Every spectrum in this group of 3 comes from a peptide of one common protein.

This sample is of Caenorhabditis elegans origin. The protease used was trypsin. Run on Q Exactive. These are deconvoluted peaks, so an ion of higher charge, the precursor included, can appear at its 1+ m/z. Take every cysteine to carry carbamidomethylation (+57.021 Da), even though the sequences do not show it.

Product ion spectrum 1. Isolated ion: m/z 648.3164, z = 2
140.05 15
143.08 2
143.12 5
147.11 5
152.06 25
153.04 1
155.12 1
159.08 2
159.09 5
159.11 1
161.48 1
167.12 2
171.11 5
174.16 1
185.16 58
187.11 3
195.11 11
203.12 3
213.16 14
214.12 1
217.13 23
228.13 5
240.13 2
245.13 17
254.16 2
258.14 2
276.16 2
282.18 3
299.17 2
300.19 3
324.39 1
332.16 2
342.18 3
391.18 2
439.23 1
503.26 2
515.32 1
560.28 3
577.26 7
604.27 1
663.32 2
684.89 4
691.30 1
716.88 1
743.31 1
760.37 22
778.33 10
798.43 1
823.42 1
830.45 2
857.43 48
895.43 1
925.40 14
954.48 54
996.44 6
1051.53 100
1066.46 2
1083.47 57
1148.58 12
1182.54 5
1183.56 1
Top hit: IVSAFSNWDEK 99%
Fragment matches:
147.11: y1
276.16: y2
391.18: y3
577.26: y4
691.30: y5
778.33: y6
925.40: y7
996.44: y8
1083.47: y9
1182.54: y10
213.16: b2
300.19: b3
258.14: y2-18
282.18: b3-18
185.16: a2
159.09: W immonium

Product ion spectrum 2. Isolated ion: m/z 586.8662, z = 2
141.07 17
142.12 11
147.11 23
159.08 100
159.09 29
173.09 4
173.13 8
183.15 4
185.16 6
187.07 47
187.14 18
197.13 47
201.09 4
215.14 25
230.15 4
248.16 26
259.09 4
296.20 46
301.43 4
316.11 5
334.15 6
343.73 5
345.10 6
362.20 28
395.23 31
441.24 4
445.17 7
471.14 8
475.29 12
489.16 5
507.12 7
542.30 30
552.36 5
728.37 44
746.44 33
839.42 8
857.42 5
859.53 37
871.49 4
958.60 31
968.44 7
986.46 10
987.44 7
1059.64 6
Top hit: ITVLSALLSQK 99%
Fragment matches:
147.11: y1
362.20: y3
475.29: y4
746.44: y7
859.53: y8
958.60: y9
1059.64: y10
215.14: b2
197.13: b2-18
296.20: b3-18
187.14: a2

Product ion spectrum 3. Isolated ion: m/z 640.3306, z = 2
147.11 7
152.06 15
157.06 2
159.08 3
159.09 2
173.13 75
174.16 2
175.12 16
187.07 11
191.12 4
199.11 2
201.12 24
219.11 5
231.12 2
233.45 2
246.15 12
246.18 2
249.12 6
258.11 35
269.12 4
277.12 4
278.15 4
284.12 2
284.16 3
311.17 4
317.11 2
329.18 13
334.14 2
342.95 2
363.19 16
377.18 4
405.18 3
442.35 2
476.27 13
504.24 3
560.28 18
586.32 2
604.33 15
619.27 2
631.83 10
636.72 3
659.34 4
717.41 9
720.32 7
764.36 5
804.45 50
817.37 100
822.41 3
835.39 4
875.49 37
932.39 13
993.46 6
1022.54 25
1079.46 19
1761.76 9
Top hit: AGEFASIQISEK 99%
Fragment matches:
147.11: y1
363.19: y3
476.27: y4
604.33: y5
717.41: y6
804.45: y7
875.49: y8
1022.54: y9
258.11: b3
405.18: b4
586.32: y5-18
377.18: a4
329.18: int(SIQ)
334.14: int(GEF)

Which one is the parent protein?
DNA polymerase V (CELE_K04C2.2, Q21210).

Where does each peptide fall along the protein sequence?
IVSAFSNWDEK (393-403), ITVLSALLSQK (406-416), AGEFASIQISEK (439-450).

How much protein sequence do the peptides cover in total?
They account for 34 of the protein's 990 residues (3%).